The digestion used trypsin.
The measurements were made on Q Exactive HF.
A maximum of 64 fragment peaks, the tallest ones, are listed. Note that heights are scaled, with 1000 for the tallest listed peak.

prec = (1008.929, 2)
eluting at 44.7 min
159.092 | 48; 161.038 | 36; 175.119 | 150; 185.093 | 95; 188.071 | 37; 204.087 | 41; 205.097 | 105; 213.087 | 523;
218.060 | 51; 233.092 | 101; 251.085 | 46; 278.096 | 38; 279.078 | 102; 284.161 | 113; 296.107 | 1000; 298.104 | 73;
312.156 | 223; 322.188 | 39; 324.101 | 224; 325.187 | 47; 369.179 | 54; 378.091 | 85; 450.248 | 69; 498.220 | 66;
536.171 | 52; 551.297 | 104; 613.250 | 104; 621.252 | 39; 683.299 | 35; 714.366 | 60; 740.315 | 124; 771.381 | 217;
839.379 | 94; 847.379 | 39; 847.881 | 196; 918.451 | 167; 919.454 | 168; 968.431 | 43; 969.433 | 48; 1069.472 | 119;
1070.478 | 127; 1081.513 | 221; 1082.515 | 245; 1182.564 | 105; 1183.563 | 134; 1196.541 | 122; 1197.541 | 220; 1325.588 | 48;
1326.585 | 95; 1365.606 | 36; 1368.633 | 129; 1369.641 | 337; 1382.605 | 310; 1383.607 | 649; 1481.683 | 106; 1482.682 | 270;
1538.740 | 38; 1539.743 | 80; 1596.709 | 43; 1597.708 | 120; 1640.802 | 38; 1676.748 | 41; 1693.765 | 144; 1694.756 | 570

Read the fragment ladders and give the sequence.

The precursor appears at m/z 1008.929 with charge 2+; its neutral mass is 2015.843 Da.

y series (read from the C-terminus; start 19.018, water plus a proton):
y1 175.119: +156.101 = R
y2 322.188: +147.069 = F
y? 450.248: +128.060 = maybe Q, or A + G; order not shown
y? 551.297: +101.049 = T
y? 714.366: +163.069 = Y
y? 771.381: +57.015 = G
y? 918.451: +147.070 = F
y? 1081.513: +163.062 = Y
y? 1196.541: +115.028 = D
y? 1325.588: +129.047 = E
y? 1382.605: +57.017 = G
y? 1481.683: +99.078 = V
y? 1596.709: +115.026 = D
y? 1693.765: +97.056 = P
Spacing between the final y ion and MH+: 323.09 = maybe C(+57.02) + Y; order not shown

That gives [323.09]PDVGEDYFGYT[128.060]FR; these steps do not settle the rest.

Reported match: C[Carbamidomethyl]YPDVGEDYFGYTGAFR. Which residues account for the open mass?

323.09 Da is C[Carbamidomethyl]Y, whose residues add up to 323.094.
128.060 Da is GA, whose residues add up to 128.059.
The peptide's calculated mass is 2015.836 Da.

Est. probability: 0.99
Peak identities: 175.119 y1; 322.188 y2; 450.248 y4; 551.297 y5; 714.366 y6; 771.381 y7; 918.451 y8; 1081.513 y9; 1196.541 y10; 1325.588 y11; 1382.605 y12; 1481.683 y13; 1596.709 y14; 1693.765 y15; 847.379 y15(2+); 324.101 b2; 683.299 y12-17(2+); 1676.748 y15-17; 296.107 a2; 312.156 internal PDV; 369.179 internal PDVG; 498.220 internal PDVGE; 613.250 internal PDVGED; 919.454 y8 isotope; 1082.515 y9 isotope